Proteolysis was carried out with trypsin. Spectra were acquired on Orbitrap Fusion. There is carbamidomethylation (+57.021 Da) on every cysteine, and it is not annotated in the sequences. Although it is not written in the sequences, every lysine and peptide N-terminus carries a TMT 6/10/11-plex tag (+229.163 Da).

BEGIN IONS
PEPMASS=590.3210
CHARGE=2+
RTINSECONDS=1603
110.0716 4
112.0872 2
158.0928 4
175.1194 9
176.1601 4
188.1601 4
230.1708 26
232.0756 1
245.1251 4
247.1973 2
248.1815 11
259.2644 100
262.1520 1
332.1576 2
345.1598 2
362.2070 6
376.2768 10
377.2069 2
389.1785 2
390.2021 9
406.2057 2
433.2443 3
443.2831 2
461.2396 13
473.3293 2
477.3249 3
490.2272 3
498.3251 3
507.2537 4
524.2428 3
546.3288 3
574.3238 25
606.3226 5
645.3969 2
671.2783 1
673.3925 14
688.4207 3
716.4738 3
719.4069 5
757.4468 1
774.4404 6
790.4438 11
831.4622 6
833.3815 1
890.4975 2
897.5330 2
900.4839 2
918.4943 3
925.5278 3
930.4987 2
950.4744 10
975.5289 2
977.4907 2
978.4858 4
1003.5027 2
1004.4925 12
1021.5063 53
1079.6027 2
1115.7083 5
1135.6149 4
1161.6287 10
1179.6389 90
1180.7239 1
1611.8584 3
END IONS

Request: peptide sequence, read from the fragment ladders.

The uncharged mass of the precursor at m/z 590.3210 (2+) is 1178.627 Da.

The y series goes from the C-terminus, and its starting value is water plus a proton (19.018):
y1 175.1194: +156.1016 = R
y2 262.1520: +87.0326 = S
y4 406.2057: +144.0537 = a gap that could be G + S
y5 507.2537: +101.0480 = T
y6 606.3226: +99.0689 = V
y7 719.4069: +113.0843 = L/I
y8 790.4438: +71.0369 = A
Gap from the last y ion to MH+: 389.19 = C(+57.02) with the terminal +229.16

b ladder (N-terminus first), start = proton (1.007):
b1 390.2021: +389.1948 = C(+57.02) with the terminal +229.16
b2 461.2396: +71.0375 = A
b3 574.3238: +113.0842 = L/I
b4 673.3925: +99.0687 = V
b5 774.4404: +101.0479 = T
b6 831.4622: +57.0218 = G
b7 918.4943: +87.0321 = S
Interval from the last b ion to the full peptide (MH+ less H2O): 243.13 = a gap that could be R + S

Match: CALVTGSSR, calculated mass 1178.628 Da. The mass differences alone cannot distinguish L from I.

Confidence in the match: 0.99
Ion assignments: [(175.12, "y1"), (262.15, "y2"), (406.21, "y4"), (507.25, "y5"), (606.32, "y6"), (719.41, "y7"), (790.44, "y8"), (390.20, "b1"), (461.24, "b2"), (574.32, "b3"), (673.39, "b4"), (774.44, "b5"), (831.46, "b6"), (918.49, "b7"), (158.09, "y1-NH3"), (245.13, "y2-NH3"), (332.16, "y3-NH3"), (389.18, "y4-NH3"), (490.23, "y5-NH3"), (900.48, "b7-H2O"), (362.21, "a1"), (433.24, "a2"), (546.33, "a3"), (645.40, "a4"), (890.50, "a7"), (1179.64, "parent"), (112.09, "imm. R-NH3"), (230.17, "intact tag")]